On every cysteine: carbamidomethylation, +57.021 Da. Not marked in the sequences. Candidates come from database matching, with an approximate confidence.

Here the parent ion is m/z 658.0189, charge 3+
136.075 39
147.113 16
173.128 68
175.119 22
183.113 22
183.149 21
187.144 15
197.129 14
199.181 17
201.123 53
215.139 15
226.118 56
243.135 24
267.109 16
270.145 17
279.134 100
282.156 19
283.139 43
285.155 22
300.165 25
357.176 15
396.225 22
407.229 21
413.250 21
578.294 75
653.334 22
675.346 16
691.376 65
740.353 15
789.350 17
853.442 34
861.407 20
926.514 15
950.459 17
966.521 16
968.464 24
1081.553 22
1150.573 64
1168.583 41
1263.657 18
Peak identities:
279.134: y2 +PY
407.229: y3 +K
578.294: y5 +GN
691.376: y6 +L
201.123: b2 +LS
853.442: b8
966.521: b9 +I
1081.553: b10 +D
1168.583: b11 +S
183.113: b2-H2O
270.145: b3-H2O
357.176: b4-H2O
1150.573: b11-H2O
1263.657: b12-H2O
173.128: a2
215.139: int(EI-CO)
243.135: int(EI)
267.109: int(HE)
285.155: int(LGN)
300.165: int(GNK)
413.250: int(LGNK)
136.075: Imm-Y
Peptide candidates:
  LSSSIVHEIDSILGNKPY (0.99)
Formula: C88H142N22O29
Error: +1.8 ppm
Explained intensity: 67%
Backbone bonds with an ion: 9 of 17
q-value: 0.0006
Species: Mus musculus
Precursor neutral mass: 1971.035 Da
Specificity: one end was not made by the enzyme
Order not shown by the fragments: L1-S2, S3-E8, G14-N15, P17-Y18

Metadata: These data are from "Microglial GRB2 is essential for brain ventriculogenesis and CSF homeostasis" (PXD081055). The material is from Mus musculus. Experimental condition: material: whole brain; genotype: wild type (Grb2 fl/fl control). Digestion protease: trypsin. MS/MS on Q Exactive Plus, fragmentation by HCD.